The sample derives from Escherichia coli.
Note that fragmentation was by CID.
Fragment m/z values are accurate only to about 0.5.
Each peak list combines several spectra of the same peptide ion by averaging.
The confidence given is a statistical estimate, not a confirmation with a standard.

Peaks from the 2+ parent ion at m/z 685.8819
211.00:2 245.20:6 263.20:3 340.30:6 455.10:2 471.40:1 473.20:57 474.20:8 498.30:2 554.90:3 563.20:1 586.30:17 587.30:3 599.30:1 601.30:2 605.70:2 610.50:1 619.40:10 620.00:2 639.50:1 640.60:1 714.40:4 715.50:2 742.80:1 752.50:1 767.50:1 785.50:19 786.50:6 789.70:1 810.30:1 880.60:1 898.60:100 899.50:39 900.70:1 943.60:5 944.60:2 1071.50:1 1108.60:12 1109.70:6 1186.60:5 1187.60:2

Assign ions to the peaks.
y2 = 263.20, y4 = 473.20, y5 = 586.30, y8 = 943.60, y10 = 1186.60, b7 = 785.50, b8 = 898.60, b10 = 1108.60, b10(2+) = 554.90, b11(2+) = 619.40, y2-18 = 245.20, y4-18 = 455.10, b7-18 = 767.50, y4 isotope = 474.20, y5 isotope = 587.30, b7 isotope = 786.50, b8 isotope = 899.50, y8 isotope = 944.60, b10 isotope = 1109.70, y10 isotope = 1187.60

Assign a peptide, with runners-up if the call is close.
AIDKPFLLPIED, secure

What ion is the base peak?
m/z 898.60 is labelled b8, which refers to the first 8 residues (AIDKPFLL), charge 1+.

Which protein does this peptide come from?
Elongation factor Tu 2 (tufB, P0CE48), residues 206 to 217; it is shared, with other genes numbering 1.